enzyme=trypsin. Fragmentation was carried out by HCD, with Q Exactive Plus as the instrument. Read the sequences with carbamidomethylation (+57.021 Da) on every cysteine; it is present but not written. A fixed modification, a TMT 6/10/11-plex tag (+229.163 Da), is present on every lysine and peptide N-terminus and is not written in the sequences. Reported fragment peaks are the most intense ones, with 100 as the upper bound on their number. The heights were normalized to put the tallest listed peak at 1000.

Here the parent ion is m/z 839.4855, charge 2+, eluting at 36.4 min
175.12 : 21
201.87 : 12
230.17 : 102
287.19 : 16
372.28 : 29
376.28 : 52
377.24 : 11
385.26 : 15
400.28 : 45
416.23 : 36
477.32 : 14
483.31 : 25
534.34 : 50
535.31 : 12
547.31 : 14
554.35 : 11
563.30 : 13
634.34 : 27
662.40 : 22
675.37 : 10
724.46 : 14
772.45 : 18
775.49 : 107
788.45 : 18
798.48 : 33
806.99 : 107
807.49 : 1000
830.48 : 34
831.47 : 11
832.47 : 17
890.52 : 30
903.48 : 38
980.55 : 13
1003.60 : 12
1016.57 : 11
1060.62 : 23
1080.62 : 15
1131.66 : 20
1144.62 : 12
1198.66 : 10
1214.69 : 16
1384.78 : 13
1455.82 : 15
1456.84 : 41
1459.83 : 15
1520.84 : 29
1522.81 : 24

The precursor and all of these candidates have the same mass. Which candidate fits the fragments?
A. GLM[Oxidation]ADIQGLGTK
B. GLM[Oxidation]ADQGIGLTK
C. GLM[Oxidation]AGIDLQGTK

C.

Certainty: 99%
Interpreted peaks:
230.17  tag ion
287.19  b1
372.28  a2
376.28  y1
400.28  b2
477.32  y2
483.31  b3-CH4SO
534.34  y3
547.31  b3
554.35  b4-CH4SO
662.40  y4
675.37  b5
724.46  b6-CH4SO
775.49  y5
788.45  b6
807.49  parent-CH4SO 2+
830.48  parent-H2O 2+
890.52  y6
903.48  b7
1003.60  y7
1016.57  b8
1060.62  y8
1080.62  b9-CH4SO
1131.66  y9
1144.62  b9
1214.69  y10-CH4SO